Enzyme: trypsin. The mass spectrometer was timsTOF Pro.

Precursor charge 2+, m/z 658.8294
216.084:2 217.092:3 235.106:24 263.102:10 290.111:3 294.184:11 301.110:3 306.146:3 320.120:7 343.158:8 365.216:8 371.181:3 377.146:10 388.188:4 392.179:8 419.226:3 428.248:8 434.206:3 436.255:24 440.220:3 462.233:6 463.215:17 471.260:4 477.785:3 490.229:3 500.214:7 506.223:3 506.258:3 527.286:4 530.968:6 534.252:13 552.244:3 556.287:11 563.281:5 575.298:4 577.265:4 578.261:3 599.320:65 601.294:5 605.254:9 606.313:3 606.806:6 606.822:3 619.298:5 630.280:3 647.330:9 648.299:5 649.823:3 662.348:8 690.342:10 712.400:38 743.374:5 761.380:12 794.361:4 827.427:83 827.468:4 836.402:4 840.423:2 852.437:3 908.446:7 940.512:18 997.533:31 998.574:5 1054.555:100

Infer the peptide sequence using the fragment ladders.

Precursor: m/z 658.8294; charge: 2+; neutral mass: 1315.644 Da.

y-ion series, C-terminus onward, starting at 19.018 (water plus a proton):
y2 294.184: +275.166 = a gap consistent with F + K
y3 365.216: +71.032 = A
y4 436.255: +71.039 = A
y5 599.320: +163.065 = Y
y6 712.400: +113.080 = L/I
y7 827.427: +115.027 = D
y8 940.512: +113.085 = L/I
y9 997.533: +57.021 = G
y10 1054.555: +57.022 = G
The whole peptide (MH+) lies 262.10 above the last y ion, matching a gap consistent with D + F, or M + M

Reading the b ions from the N-terminus, with a proton (1.007) as the start:
b2 263.102: +262.095 = a gap consistent with D + F, or M + M
b3 320.120: +57.018 = G
b4 377.146: +57.026 = G
b5 490.229: +113.083 = L/I
b6 605.254: +115.025 = D

Sequence with mass gaps: (262.095 Da)GGLDLYAA(275.166 Da). Read L as L or I.

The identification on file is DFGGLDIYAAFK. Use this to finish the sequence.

Gap 262.095 -> DF (262.095)
Gap 275.166 -> FK (275.163)
Total: 1315.645 Da calculated, 1315.644 Da from the precursor.

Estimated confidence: 99%
Ion assignments:
m/z 235.106: a2
m/z 263.102: b2
m/z 294.184: y2
m/z 306.146: int YAA
m/z 320.120: b3
m/z 343.158: int GGLD
m/z 365.216: y3
m/z 377.146: b4
m/z 392.179: int DIY
m/z 419.226: y4-NH3
m/z 436.255: y4
m/z 462.233: a5
m/z 463.215: int DIYA
m/z 490.229: b5
m/z 599.320: y5
m/z 605.254: b6
m/z 649.823: precursor-H2O²⁺
m/z 712.400: y6
m/z 827.427: y7
m/z 940.512: y8
m/z 997.533: y9
m/z 1054.555: y10